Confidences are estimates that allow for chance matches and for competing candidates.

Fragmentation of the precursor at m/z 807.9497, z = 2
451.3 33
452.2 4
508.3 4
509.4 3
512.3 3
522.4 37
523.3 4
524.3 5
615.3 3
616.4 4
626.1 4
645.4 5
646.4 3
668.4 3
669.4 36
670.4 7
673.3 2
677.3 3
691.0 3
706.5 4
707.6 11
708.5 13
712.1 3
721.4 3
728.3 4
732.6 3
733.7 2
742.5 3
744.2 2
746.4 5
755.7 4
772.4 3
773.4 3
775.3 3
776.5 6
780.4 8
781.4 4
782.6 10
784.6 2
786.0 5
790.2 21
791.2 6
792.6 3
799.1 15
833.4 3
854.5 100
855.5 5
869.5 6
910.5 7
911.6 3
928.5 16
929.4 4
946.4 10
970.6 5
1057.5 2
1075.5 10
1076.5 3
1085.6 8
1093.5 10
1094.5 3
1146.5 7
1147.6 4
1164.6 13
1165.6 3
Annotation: {"y(1)": 451.3, "y(2)": 522.4, "y(3)": 669.4, "y(4)": 782.6, "y(5)": 869.5, "y(6)": 970.6, "y(7)": 1085.6, "b(6)": 645.4, "b(7)": 746.4, "b(8)": 833.4, "b(9)": 946.4, "b(10)": 1093.5, "b(11)": 1164.6, "b(5)-H2O": 512.3, "b(7)-H2O": 728.3, "b(9)-H2O": 928.5, "b(10)-H2O": 1075.5, "b(11)-H2O": 1146.5, "precursor-H2O²⁺": 799.1, "y(1) M+1": 452.2, "y(2) M+1": 523.3, "y(3) M+1": 670.4, "b(9)-H2O M+1": 929.4, "b(10)-H2O M+1": 1076.5, "b(10) M+1": 1094.5, "b(11)-H2O M+1": 1147.6, "b(11) M+1": 1165.6}
Interpretation: SLESLDTSLFAK[TMTpro]
Certainty: 99%
Lower-ranked matches: nothing close
Modified residues: a TMTpro tag on K12
Precursor mass error: +0.7 ppm
Explained intensity: 50%
Bond coverage: 7 of 11
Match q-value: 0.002
Protein: Splicing factor 3A subunit 3 (SF3A3, Q12874)
Residues: 292-303
Order taken from the database: S1-L5

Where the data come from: The specimen is from Homo sapiens. Experimental condition: strain: HEK293; material: streptavidin pulldown of cell lysate; extract: biotinylated proteins (BASU proximity labelling, streptavidin enrichment); mixed conditions: ZIKV sfRNA-BoxB or control RNA motif, Zika virus or mock infection. Enzyme used for proteolysis: trypsin. Which instrument and fragmentation? Q Exactive HF and CID. Fragments were measured at unit resolution, so match them within 0.5 m/z.